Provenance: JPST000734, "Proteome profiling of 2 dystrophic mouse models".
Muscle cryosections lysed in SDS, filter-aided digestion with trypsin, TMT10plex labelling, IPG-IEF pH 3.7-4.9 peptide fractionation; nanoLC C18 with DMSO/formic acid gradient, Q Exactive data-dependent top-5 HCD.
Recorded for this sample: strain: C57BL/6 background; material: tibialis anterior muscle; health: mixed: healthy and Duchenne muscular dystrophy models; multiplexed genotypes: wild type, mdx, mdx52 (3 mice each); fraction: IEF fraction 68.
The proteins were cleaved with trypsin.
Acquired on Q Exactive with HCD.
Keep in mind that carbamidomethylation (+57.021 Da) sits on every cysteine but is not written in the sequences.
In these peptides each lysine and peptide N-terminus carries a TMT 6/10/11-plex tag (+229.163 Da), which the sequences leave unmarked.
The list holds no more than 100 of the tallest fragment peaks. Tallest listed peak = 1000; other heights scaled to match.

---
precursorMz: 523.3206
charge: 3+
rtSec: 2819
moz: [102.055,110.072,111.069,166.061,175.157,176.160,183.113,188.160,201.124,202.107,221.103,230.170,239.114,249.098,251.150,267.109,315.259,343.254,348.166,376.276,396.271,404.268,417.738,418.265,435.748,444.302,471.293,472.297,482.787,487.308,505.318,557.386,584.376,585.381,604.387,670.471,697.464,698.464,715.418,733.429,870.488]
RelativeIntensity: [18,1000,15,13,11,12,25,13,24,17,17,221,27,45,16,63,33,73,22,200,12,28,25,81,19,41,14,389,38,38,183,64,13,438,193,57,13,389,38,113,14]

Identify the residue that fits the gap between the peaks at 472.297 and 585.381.
With a residue mass of 113.084, leucine or isoleucine (L/I) matches the gap of 113.084.

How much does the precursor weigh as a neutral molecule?
Mass (neutral) 1566.940 Da, computed as (m/z − 1.00728) × 3.

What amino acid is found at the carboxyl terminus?
Lysine, written K.

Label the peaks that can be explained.
y_1 +K 376.276, y_2 +E 505.318, y_3 +V 604.387, y_4 +E 733.429, y_5 +H 870.488, y_5^2 435.748, b_1 +L 343.254, b_2 +E 472.297, b_3 +L 585.381, b_4 +L 698.464, b_5^2 +H 418.265, b_6^2 +E 482.787, y_2-18 487.308, y_4-18 715.418, a_1 315.259, a_2 444.302, a_3 557.386, a_4 670.471, int(HE-28) 239.114, int(HE-18) 249.098, int(LH) 251.150, int(HE) 267.109, imm. E 102.055, imm. H 110.072, cleaved tag 230.170

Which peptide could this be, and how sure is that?
LELLHEVEK (0.99)